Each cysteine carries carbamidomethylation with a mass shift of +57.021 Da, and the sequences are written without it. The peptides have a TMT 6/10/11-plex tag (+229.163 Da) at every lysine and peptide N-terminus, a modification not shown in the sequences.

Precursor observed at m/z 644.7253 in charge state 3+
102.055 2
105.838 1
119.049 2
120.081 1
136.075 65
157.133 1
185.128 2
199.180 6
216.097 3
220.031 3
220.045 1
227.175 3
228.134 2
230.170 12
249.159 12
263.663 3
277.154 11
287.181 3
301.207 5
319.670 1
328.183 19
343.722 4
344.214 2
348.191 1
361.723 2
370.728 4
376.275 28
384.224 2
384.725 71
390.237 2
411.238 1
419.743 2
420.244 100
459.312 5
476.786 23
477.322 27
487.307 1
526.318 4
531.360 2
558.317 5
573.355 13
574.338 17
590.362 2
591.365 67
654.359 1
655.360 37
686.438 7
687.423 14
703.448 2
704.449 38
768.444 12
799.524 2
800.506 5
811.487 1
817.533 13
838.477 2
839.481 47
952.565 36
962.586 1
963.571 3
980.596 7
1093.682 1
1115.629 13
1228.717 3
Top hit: APQELALYLLNTK [high]
Mods: only the fixed ones
Molecular formula: C84[13C]8H152N18[15N]2O24
Monoisotopic mass: 1931.1497 Da
Intensity explained: 68%
Measured neutral mass: 1931.154 Da
Peak identities:
102.055 2 immonium E
105.838 1 unknown
119.049 2 unknown
120.081 1 unknown
136.075 65 immonium Y
157.133 1 internal-LA-CO
185.128 2 internal-LA
199.180 6 internal-LL-CO
216.097 3 internal-NT
220.031 3 unknown
220.045 1 unknown
227.175 3 internal-LL
228.134 2 internal-LN
230.170 12 whole tag
249.159 12 internal-LY-CO
263.663 3 unknown
277.154 11 internal-LY
287.181 3 y(3)-H2O++
301.207 5 b(1)
319.670 1 unknown
328.183 19 unknown
343.722 4 y(4)-H2O++
344.214 2 y(4)-NH3++
348.191 1 internal-ALY
361.723 2 unknown
370.728 4 unknown
376.275 28 y(1)
384.224 2 unknown
384.725 71 unknown
390.237 2 internal-LYL
411.238 1 unknown
419.743 2 unknown
420.244 100 unknown
459.312 5 y(2)-H2O
476.786 23 unknown
477.322 27 y(2)
487.307 1 unknown
526.318 4 b(3)
531.360 2 unknown
558.317 5 unknown
573.355 13 y(3)-H2O
574.338 17 y(3)-NH3
590.362 2 unknown
591.365 67 y(3)
654.359 1 unknown
655.360 37 b(4)
686.438 7 y(4)-H2O
687.423 14 y(4)-NH3
703.448 2 unknown
704.449 38 y(4)
768.444 12 b(5)
799.524 2 y(5)-H2O
800.506 5 y(5)-NH3
811.487 1 a(6)
817.533 13 y(5)
838.477 2 unknown
839.481 47 b(6)
952.565 36 b(7)
962.586 1 y(6)-H2O
963.571 3 y(6)-NH3
980.596 7 y(6)
1093.682 1 y(7)
1115.629 13 b(8)
1228.717 3 b(9)

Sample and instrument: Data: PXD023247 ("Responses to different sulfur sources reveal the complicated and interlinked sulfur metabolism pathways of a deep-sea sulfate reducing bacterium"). Sampled organism(s): Oceanidesulfovibrio marinus. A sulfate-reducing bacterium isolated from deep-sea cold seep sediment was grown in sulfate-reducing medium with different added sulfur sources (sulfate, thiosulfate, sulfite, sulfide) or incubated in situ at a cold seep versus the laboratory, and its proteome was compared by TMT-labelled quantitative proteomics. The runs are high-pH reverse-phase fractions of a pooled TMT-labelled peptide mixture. Experimental condition: run type: fraction series; strain: CS1; material: cells. Digestion protease: trypsin. Run on Q Exactive Plus, fragmented with HCD.